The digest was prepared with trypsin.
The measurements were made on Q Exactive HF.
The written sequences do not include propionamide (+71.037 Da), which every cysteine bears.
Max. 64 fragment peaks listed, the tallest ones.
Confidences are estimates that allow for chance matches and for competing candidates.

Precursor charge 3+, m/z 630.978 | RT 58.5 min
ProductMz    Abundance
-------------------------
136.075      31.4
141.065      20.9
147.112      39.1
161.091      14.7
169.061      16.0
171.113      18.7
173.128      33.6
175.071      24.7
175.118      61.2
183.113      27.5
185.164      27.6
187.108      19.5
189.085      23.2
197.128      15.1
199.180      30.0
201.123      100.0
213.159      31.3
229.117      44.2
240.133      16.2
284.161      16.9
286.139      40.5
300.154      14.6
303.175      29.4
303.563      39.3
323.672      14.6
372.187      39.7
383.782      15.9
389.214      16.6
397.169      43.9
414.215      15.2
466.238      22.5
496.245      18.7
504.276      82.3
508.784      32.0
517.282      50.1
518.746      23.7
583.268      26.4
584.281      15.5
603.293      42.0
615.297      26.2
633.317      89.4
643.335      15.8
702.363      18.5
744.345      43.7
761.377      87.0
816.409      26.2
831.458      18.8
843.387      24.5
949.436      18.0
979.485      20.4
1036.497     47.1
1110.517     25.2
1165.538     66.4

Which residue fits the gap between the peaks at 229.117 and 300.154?
They sit 71.037 apart, and that matches alanine (A) (residue mass 71.037).

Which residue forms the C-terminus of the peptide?
Arginine (R).

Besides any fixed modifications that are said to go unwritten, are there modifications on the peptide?
The answer is no.

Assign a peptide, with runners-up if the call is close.
EVADVLVEGYNVHYGAR
Conf.: probable, 90%

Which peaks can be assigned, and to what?
136.075 -> Imm-Y | 175.118 -> y1 | 201.123 -> a2 | 229.117 -> b2 | 286.139 -> int(VAD) | 300.154 -> b3 | 303.175 -> y3 | 397.169 -> b4-H2O | 466.238 -> y4 | 496.245 -> b5-H2O | 518.746 -> y9++ | 583.268 -> y10++ | 603.293 -> y5 | 702.363 -> y6 | 816.409 -> y7 | 979.485 -> y8 | 1036.497 -> y9 | 1165.538 -> y10

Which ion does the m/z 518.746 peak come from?
m/z 518.746 is assigned as y9++, that is, the last 9 residues (GYNVHYGAR), charge 2+.

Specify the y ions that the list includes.
y1, y3, y4, y5, y6, y7, y8, y9 and y10.

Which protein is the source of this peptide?
Mitochondrial disaggregase (CLPB, Q5E9N5), residues 574 to 590.